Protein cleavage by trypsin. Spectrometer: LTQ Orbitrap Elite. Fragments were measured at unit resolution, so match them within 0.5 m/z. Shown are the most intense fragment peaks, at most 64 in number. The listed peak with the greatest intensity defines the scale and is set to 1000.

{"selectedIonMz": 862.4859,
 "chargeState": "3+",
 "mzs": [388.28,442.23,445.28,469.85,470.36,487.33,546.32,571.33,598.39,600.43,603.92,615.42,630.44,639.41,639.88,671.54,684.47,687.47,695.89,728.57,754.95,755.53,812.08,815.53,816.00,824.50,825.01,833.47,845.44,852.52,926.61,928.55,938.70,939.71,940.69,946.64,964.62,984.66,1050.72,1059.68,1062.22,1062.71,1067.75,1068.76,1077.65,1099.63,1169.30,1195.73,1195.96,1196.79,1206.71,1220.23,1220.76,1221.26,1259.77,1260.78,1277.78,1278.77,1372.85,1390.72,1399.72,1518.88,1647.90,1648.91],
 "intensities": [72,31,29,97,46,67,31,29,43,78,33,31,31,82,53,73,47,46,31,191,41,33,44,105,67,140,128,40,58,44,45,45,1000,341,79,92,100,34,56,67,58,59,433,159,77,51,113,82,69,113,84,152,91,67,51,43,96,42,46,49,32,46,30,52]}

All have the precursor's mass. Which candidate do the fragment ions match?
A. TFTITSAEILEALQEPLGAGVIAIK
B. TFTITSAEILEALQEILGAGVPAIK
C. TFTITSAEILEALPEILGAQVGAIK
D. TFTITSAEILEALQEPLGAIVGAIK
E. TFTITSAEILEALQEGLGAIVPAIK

Candidate D, TFTITSAEILEALQEPLGAIVGAIK.

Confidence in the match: firm, 99%
Labelled peaks: 938.70 y10, 1067.75 y11, 939.71 y10 isotope, 728.57 y8, 1068.76 y11 isotope, 1220.23 b24++, 824.50 b15++, 1169.30 y23++, 815.53 b15-H2O++, 964.62 b9, 469.85 y10++, 1277.78 b12, 946.64 b9-H2O, 1206.71 b11, 1195.73 y12, 639.41 b12++, 600.43 y6, 1077.65 b10, 671.54 y7, 388.28 y4, 487.33 y5, 1059.68 b10-H2O, 1062.22 y21++, 1099.63 b21++, 1259.77 b12-H2O, 1390.72 b13, 1372.85 b13-H2O, 1518.88 b14, 598.39 y12++, 1260.78 b12-H2O isotope, 1278.77 b12 isotope, 754.95 y15++, 833.47 b8-H2O, 984.66 b19-H2O++, 546.32 b5-H2O, 695.89 b13++, 630.44 b12-H2O++, 1647.90 b15, 445.28 b4-H2O